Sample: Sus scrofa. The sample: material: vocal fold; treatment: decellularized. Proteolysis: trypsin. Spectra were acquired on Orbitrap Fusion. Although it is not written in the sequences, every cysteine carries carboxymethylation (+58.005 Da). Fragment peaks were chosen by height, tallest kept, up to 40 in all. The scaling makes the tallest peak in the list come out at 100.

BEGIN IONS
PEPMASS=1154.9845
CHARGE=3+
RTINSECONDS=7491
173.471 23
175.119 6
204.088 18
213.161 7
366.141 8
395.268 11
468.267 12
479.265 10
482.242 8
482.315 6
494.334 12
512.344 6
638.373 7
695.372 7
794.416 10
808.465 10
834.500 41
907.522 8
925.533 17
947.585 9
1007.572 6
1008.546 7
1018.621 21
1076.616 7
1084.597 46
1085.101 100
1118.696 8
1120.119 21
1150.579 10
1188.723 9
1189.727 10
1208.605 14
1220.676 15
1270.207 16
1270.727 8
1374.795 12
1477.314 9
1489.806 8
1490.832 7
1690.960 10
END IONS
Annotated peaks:
mz,ion
175.119,y1 +R
468.267,y4 +GHV
638.373,y6 +AV
834.500,y8 +PV
947.585,y9 +L
1018.621,y10 +A
1188.723,y12 +AV
1374.795,y14 +GE
1489.806,y15 +D
1007.572,y20^2+
1084.597,y22^2+ +PG
1120.119,y23^2+ +A
213.161,b2 +LV
512.344,b5 +VTV
925.533,b9
395.268,b4-18
494.334,b5-18
808.465,b8-18
907.522,b9-18
479.265,internal PGPQV
1085.101,y22^2+ isotope
1189.727,y12 isotope
Proposed peptide: LVVTVADQVVSLAPGPQVTVDGEAVALPVAVGHVR
Est. probability: 0.90
Alternatives: nothing close
Elemental formula: C155H260N42O47 | Theoretical neutral mass: 3461.9246 Da | Matched intensity: 67% | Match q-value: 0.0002 | Precursor neutral mass: 3461.932 Da